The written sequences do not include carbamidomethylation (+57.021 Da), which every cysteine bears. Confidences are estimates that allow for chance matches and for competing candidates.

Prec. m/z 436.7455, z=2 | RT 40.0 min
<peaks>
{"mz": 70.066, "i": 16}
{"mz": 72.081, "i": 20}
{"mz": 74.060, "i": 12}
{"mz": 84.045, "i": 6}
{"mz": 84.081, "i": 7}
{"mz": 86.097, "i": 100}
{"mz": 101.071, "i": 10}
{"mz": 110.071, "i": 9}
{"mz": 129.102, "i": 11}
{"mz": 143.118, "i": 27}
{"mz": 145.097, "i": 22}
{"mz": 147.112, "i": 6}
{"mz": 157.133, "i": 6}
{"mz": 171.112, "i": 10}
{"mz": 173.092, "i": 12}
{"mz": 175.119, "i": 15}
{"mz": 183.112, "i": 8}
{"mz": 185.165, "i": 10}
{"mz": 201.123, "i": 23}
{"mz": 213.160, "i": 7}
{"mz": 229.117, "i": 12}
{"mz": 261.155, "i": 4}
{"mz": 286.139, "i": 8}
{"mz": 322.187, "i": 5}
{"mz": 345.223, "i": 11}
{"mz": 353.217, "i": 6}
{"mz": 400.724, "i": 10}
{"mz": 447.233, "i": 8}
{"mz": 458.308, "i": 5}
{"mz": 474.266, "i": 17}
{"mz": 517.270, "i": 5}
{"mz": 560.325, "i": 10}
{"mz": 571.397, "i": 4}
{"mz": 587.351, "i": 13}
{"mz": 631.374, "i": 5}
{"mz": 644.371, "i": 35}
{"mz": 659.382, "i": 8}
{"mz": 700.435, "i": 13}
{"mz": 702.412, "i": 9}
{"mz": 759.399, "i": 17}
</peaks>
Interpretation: LDGLEVAR 99%
Modifications: none
Elemental formula: C37H65N11O13
Monoisotopic mass: 871.4763 Da
Precursor mass error: +0.1 ppm
Matched intensity: 58%
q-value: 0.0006
Neutral mass: 871.476 Da
Order not fixed by the main ion series: V6-A7
Fragment annotation: 175.119 y(1), 345.223 y(3), 474.266 y(4), 587.351 y(5), 644.371 y(6), 759.399 y(7), 229.117 b(2), 286.139 b(3), 201.123 a(2), 143.118 int GL-CO, 171.112 int GL, 72.081 imm V, 84.045 imm E-H2O, 86.097 imm L/I

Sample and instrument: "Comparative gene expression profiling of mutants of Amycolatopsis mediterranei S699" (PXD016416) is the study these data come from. Sample organism: Amycolatopsis mediterranei S699. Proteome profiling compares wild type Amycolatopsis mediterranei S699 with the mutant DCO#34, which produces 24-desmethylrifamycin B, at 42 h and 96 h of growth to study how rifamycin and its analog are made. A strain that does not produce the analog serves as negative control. The sample: material: cells. Digestion enzyme: trypsin. Spectra from Q Exactive.